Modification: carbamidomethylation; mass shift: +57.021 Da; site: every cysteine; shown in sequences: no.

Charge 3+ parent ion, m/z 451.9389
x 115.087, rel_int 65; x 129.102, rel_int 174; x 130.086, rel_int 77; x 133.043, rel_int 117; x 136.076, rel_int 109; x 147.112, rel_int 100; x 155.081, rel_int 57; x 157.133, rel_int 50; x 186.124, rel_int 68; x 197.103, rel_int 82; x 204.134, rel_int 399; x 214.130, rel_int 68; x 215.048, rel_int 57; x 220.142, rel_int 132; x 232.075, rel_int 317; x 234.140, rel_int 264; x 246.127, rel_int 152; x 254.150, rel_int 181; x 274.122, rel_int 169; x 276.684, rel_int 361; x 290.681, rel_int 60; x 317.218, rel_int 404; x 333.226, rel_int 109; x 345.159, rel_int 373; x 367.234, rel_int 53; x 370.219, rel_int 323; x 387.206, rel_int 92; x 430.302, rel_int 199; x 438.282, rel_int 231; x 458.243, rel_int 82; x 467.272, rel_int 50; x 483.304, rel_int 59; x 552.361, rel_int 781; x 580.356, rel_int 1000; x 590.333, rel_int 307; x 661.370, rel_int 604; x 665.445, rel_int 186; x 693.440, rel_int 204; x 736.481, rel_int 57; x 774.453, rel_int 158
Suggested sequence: GRVGPLLACLLGK [0.99]
PTMs: only the fixed ones; Monoisotopic mass: 1352.7962 Da; Share of listed intensity explained: 85%; Bond coverage: 10 of 12; Organism: Homo sapiens; Measured neutral mass: 1352.795 Da
Annotated peaks:
| m/z | ion |
|---|---|
| 129.102 | y1-H2O |
| 130.086 | y1-NH3 |
| 133.043 | Imm-C(cam) |
| 147.112 | y1 |
| 155.081 | int GP |
| 186.124 | y2-H2O |
| 197.103 | b2-NH3 |
| 204.134 | y2 |
| 214.130 | b2 |
| 232.075 | int AC |
| 234.140 | b5^2 |
| 246.127 | int CL-CO |
| 254.150 | int VGP |
| 274.122 | int CL |
| 290.681 | b6^2 |
| 317.218 | y3 |
| 345.159 | int LAC |
| 367.234 | int VGPL |
| 370.219 | b4 |
| 387.206 | int CLL |
| 430.302 | y4 |
| 458.243 | int LLAC |
| 467.272 | b5 |
| 552.361 | a6 |
| 580.356 | b6 |
| 590.333 | y5 |
| 661.370 | y6 |
| 665.445 | a7 |
| 693.440 | b7 |
| 774.453 | y7 |

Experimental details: Source organism: Homo sapiens. The enzyme used for digestion was trypsin. MS used: Q Exactive HF.